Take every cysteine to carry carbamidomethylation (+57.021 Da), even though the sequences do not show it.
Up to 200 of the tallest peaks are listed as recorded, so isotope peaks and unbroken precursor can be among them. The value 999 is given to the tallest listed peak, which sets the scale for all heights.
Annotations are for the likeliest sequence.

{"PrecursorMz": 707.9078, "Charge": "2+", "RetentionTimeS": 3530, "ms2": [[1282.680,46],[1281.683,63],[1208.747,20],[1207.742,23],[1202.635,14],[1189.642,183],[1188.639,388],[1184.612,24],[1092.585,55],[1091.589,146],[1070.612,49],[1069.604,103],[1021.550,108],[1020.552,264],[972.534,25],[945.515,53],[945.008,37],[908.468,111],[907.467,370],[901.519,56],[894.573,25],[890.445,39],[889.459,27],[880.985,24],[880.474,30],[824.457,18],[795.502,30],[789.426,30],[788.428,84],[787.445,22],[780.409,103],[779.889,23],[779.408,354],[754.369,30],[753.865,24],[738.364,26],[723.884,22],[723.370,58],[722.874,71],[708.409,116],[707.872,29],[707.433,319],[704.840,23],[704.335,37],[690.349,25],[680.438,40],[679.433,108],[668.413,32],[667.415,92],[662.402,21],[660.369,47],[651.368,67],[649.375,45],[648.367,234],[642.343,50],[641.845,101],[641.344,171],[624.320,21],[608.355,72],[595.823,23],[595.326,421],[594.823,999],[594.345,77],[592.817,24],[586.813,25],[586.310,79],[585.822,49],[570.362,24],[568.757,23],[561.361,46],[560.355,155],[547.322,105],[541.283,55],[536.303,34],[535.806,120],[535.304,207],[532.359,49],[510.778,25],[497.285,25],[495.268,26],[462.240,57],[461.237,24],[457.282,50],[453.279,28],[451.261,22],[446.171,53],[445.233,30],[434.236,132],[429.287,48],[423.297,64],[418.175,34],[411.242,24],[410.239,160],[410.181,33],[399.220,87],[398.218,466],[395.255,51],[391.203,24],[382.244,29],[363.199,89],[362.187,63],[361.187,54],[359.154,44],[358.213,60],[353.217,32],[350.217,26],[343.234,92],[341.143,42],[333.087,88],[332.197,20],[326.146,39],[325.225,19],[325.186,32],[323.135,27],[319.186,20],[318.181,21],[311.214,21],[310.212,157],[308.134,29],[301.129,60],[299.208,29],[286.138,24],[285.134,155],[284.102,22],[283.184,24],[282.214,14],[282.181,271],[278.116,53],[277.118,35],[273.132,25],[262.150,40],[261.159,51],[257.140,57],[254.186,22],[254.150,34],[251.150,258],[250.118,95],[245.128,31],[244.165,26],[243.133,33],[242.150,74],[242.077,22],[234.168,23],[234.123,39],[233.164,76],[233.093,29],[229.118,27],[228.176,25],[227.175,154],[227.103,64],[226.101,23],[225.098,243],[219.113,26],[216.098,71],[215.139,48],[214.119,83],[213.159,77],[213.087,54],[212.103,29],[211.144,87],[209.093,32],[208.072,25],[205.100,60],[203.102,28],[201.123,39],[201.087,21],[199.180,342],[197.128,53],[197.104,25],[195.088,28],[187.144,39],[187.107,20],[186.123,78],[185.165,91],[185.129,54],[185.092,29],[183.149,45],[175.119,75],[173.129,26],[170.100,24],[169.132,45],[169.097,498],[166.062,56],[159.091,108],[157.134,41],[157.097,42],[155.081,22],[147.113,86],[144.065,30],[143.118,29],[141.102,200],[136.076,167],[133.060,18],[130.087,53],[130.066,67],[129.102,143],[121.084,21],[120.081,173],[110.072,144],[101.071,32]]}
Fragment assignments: 101.071 = imm. Q | 175.119 = y1 | 199.180 = a2 | 227.175 = b2 | 245.128 = y2-NH3 | 262.150 = y2 | 282.181 = internal LPA | 283.184 = internal LPA isotope | 363.199 = y3 | 410.239 = internal PALQ | 411.242 = internal PALQ isotope | 434.236 = y4 | 445.233 = y8-H2O^2+ | 510.778 = y9^2+ | 541.283 = internal PALQM | 547.322 = y5 | 585.822 = y11-H2O^2+ | 586.310 = y11-NH3^2+ | 586.813 = y11-NH3^2+ isotope | 594.823 = y11^2+ | 595.326 = y11^2+ isotope | 595.823 = y11^2+ 2nd isotope | 648.367 = y6 | 649.375 = y6 isotope | 651.368 = y12^2+ | 779.408 = y7 | 780.409 = y7 isotope | 889.459 = y8-H2O | 890.445 = y8-NH3 | 907.467 = y8 | 908.468 = y8 isotope | 1020.552 = y9 | 1021.550 = y9 isotope | 1091.589 = y10 | 1092.585 = y10 isotope | 1188.639 = y11 | 1189.642 = y11 isotope
Candidate sequences:
- ILPALQMTLATSR - confident, 99%
Formula: C62H111N17O18S
Mass error: -0.2 ppm
Matched intensity: 37%
Bonds covered: 12 of 12
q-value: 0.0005
Organism: Psylliodes chrysocephalus
Order not shown by the fragments: none

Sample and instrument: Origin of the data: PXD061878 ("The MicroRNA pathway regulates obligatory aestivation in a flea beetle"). Species sampled: Psylliodes chrysocephalus. Whole bodies of four females pooled, urea/thiourea extraction, chloroform/methanol precipitation, trypsin digestion in RapiGest, C18 StageTip cleanup; nano-LC reversed phase on Q Exactive HF, data-dependent top-10 HCD, label-free quantification in MaxQuant. Sample details: material: whole body, adult females (pool of 4). The digestion used trypsin. The experiment used HCD for fragmentation.